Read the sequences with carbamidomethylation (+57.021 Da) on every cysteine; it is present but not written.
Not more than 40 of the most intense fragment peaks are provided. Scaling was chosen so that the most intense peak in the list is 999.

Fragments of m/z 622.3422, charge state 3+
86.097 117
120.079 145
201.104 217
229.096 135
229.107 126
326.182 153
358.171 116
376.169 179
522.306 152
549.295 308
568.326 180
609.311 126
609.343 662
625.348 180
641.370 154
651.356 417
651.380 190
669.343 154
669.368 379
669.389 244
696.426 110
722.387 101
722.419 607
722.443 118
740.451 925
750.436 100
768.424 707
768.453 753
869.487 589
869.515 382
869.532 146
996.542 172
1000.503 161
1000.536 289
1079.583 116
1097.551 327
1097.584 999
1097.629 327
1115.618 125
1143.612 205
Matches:
  RNSPLTVPMFLSLFSR [99%]
Modified residues: none | Precursor error: +1.0 ppm | Matched intensity: 56% | Cleavages seen: 8 of 15 | Protein match: Myb-binding protein 1A (MYBBP1A, Q9BQG0) | Taxon: Homo sapiens | Precursor neutral mass: 1864.005 Da | Order taken from the database: R1-L5, L13-R16
Identified fragments:
1097.584 → y9
768.424 → b7
609.343 → y5
722.419 → y6
869.487 → y7
651.356 → b6-H2O
669.368 → b6
549.295 → y9^2
1000.536 → y8
1143.612 → b10
568.326 → b5
376.169 → internal-PMF
996.542 → b9
326.182 → b6-H2O^2
522.306 → y4
120.079 → Imm-F
86.097 → Imm-L/I
1079.583 → y9-H2O
750.436 → b7-H2O

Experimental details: The specimen is from Homo sapiens. Sample conditions: material: induced pluripotent stem cells; strain: 32R1-P32. Digested with trypsin. Instrument | TripleTOF 5600.